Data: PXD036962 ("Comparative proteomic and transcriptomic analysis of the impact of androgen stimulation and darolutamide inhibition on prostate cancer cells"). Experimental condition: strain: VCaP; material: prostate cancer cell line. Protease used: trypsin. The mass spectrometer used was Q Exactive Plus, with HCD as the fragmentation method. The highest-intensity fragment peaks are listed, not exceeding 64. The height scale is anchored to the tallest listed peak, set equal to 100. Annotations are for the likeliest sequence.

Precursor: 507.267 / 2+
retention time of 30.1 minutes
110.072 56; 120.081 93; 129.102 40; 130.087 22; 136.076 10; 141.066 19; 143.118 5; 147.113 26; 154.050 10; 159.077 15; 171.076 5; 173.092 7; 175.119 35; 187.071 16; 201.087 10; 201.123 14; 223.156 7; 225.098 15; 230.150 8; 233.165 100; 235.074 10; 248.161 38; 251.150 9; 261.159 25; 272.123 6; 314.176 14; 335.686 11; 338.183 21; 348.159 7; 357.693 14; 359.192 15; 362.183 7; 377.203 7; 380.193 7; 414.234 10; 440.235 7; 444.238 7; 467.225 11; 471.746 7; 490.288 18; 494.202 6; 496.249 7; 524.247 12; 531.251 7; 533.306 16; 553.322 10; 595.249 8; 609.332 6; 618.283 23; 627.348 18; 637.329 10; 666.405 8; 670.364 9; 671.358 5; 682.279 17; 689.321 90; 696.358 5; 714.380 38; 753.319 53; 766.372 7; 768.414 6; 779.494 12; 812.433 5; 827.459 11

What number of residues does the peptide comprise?
A total of 9 residues.

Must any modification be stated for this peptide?
Negative.

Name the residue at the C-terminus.
Lysine, K.

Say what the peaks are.
147.113 (y(1) +K) | 248.161 (y(2) +T) | 377.203 (y(3) +E) | 490.288 (y(4) +I) | 627.348 (y(5) +H) | 314.176 (y(5)^2) | 714.380 (y(6) +S) | 357.693 (y(6)^2) | 827.459 (y(7) +L) | 414.234 (y(7)^2) | 471.746 (y(8)^2 +D) | 187.071 (b(2) +AD) | 524.247 (b(5) +LSH) | 637.329 (b(6) +I) | 766.372 (b(7) +E) | 129.102 (y(1)-H2O) | 130.087 (y(1)-NH3) | 230.150 (y(2)-H2O) | 359.192 (y(3)-H2O) | 609.332 (y(5)-H2O) | 159.077 (a(2)) | 496.249 (a(5)) | 338.183 (internal LSH) | 362.183 (internal HIE-H2O) | 380.193 (internal HIE) | 467.225 (internal SHIE) | 110.072 (imm. H)

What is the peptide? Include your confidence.
ADLSHIETK
Probability: 99%

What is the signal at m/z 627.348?
The ion at m/z 627.348 is y(5), corresponding to the last 5 residues (HIETK), charge 1+.

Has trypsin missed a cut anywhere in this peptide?
Zero.